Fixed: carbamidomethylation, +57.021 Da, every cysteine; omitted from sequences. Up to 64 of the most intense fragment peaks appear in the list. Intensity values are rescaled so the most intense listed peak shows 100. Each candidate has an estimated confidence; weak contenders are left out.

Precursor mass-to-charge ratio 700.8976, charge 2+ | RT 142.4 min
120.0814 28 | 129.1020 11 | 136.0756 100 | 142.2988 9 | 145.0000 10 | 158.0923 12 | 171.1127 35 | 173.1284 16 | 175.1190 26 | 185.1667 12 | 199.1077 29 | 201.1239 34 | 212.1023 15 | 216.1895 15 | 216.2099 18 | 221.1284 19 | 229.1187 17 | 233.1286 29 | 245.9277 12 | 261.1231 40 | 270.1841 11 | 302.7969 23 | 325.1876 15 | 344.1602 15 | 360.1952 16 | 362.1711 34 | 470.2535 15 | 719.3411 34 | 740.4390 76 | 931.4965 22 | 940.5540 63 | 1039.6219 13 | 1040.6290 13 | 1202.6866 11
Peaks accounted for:
Y immonium	136.0756
y1-NH3	158.0923
a2	171.1127
int. SL-CO	173.1284
y1	175.1190
b2	199.1077
int. SL	201.1239
int. PN	212.1023
int. PY-CO	233.1286
int. PY	261.1231
int. LPN	325.1876
b3-H2O	344.1602
b3	362.1711
y7	740.4390
y9	940.5540
y10	1039.6219
y10 M+1	1040.6290
y11	1202.6866
Rank 1: TPYVSLPNLLAGR - 90%
Mods: none; Share of listed intensity explained: 68%; Bond coverage: 5 of 12; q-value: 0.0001; From protein: Lipid-A-disaccharide synthase (lpxB, B4F257); Organism: Proteus mirabilis

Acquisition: Organisms in this study: Candida albicans and Proteus mirabilis HI4320. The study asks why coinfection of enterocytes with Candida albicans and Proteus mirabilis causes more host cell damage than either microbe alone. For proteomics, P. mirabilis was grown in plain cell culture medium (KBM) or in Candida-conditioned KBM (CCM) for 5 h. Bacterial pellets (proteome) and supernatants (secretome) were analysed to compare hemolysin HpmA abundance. The sample: strain: HI4320; medium: KBM cell culture medium; treatment: none (unconditioned medium); time: 5 h. For digestion, trypsin was used. Instrument: Q Exactive HF.